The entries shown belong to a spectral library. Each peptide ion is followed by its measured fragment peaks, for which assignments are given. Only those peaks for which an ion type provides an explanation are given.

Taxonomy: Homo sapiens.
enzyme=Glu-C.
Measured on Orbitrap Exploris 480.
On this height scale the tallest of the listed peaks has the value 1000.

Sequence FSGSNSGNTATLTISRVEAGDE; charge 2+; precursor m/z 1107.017
(120.08, 219) "imm. F"
(148.06, 88) "y1"
(202.08, 83) "int SN"
(207.11, 104) "a2"
(217.10, 78) "b2-H2O"
(235.11, 114) "b2"
(244.09, 75) "int AGD"
(259.10, 78) "int GSN"
(263.09, 82) "y2"
(274.12, 110) "b3-H2O"
(292.13, 52) "b3"
(346.14, 101) "int SGSN"
(361.15, 91) "b4-H2O"
(379.16, 65) "b4"
(391.14, 89) "y4"
(475.19, 62) "b5-H2O"
(476.18, 63) "b5-NH3"
(493.21, 83) "b5"
(562.23, 62) "b6-H2O"
(563.21, 65) "b6-NH3"
(619.25, 57) "y6"
(734.28, 69) "b8-NH3"
(751.30, 50) "b8"
(775.36, 146) "y7"
(835.32, 80) "b9-NH3"
(852.34, 60) "b9"
(862.39, 696) "y8"
(905.38, 59) "b10-H2O"
(906.36, 52) "b10-NH3"
(975.47, 456) "y9"
(1058.51, 61) "y10-H2O"
(1076.52, 1000) "y10"
(1189.61, 507) "y11"
(1272.65, 68) "y12-H2O"
(1290.66, 955) "y12"
(1361.69, 611) "y13"
(1444.72, 79) "y14-H2O"
(1462.74, 384) "y14"
(1559.77, 56) "y15-NH3"
(1576.79, 181) "y15"
(1616.78, 62) "y16-NH3"
(1633.81, 370) "y16"
(1720.83, 235) "y17"
(1834.87, 77) "y18"
ID confidence: 99%